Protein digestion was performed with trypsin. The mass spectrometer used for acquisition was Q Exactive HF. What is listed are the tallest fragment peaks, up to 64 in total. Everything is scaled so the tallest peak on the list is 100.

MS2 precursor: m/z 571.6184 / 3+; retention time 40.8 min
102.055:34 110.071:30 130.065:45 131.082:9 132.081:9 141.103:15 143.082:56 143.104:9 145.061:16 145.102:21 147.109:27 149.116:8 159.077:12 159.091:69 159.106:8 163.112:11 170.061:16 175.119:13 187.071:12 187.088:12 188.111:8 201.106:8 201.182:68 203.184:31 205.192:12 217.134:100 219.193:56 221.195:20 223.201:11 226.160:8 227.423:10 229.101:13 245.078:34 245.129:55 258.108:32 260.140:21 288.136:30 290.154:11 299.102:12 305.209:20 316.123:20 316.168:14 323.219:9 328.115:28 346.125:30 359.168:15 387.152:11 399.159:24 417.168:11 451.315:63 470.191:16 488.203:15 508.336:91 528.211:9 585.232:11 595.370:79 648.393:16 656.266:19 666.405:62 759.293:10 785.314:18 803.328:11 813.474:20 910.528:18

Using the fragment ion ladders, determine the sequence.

The precursor's neutral mass is 1711.833 Da, given m/z 571.6184 and charge 3+.

y series, C-terminal residue first, counted from water plus a proton (19.018):
y1 451.315: +432.297 = K(+304.21)
y2 508.336: +57.021 = G
y3 595.370: +87.034 = S
y4 666.405: +71.035 = A
y5 813.474: +147.069 = F
y6 910.528: +97.054 = P
From: last y ion; to: whole peptide (MH+); difference: 802.31 = a stretch that the mass alone does not identify

b ions, from the N-terminus, starting at a proton (1.007):
b2 143.082: +142.075 = a mass that would fit A + A
b3 258.108: +115.026 = D
b4 387.152: +129.044 = E
b5 488.203: +101.051 = T
b7 803.328: +315.125 = possibly E + W (order not shown)

What the steps support is (142.075 Da)DET(315.125 Da)PFASGK[iTRAQ8plex]; they leave the rest open.

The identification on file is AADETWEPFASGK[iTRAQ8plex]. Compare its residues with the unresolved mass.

AA weighs 142.074, for the gap of 142.075.
WE weighs 315.122, for the gap of 315.125.
Its calculated mass is 1711.836 Da, and the precursor gives 1711.833.

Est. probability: 99%
Ion assignments:
| m/z | ion |
|---|---|
| 102.055 | imm. E |
| 143.082 | b2 |
| 159.091 | imm. W |
| 226.160 | y1++ |
| 258.108 | b3 |
| 305.209 | cleaved tag |
| 328.115 | int. DET-H2O |
| 346.125 | int. DET |
| 387.152 | b4 |
| 451.315 | y1 |
| 470.191 | b5-H2O |
| 488.203 | b5 |
| 508.336 | y2 |
| 595.370 | y3 |
| 648.393 | y4-H2O |
| 656.266 | b6-H2O |
| 666.405 | y4 |
| 785.314 | b7-H2O |
| 803.328 | b7 |
| 813.474 | y5 |
| 910.528 | y6 |